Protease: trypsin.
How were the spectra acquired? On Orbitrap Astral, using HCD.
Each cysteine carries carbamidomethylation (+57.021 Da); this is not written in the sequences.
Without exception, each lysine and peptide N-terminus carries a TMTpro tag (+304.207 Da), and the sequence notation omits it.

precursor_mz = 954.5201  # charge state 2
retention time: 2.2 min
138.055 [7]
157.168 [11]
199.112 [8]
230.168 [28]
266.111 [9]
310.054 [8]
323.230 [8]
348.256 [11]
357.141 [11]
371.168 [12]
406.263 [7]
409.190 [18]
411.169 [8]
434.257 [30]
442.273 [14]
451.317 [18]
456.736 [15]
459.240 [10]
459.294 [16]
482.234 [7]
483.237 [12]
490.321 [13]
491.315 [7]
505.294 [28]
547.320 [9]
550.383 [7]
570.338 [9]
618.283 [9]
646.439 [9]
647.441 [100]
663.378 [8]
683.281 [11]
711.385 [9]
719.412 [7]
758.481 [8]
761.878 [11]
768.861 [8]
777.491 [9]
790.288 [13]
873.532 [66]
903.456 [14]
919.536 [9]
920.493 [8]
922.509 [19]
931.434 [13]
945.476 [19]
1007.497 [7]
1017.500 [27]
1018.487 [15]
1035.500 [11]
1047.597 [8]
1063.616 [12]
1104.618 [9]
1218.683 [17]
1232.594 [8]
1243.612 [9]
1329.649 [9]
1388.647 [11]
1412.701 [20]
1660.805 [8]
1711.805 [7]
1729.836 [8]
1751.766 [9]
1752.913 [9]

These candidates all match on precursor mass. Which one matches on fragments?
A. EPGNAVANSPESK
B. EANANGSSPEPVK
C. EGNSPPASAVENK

Selected: B, EANANGSSPEPVK.

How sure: 99%
Peak annotations: 451.317 y1 | 550.383 y2 | 647.441 y3 | 873.532 y5 | 1047.597 y7 | 1104.618 y8 | 434.257 b1 | 505.294 b2 | 1035.500 b8 | 758.481 y4-H2O | 931.434 b7-NH3 | 1017.500 b8-H2O | 1018.487 b8-NH3 | 406.263 a1 | 371.168 int(ANAN)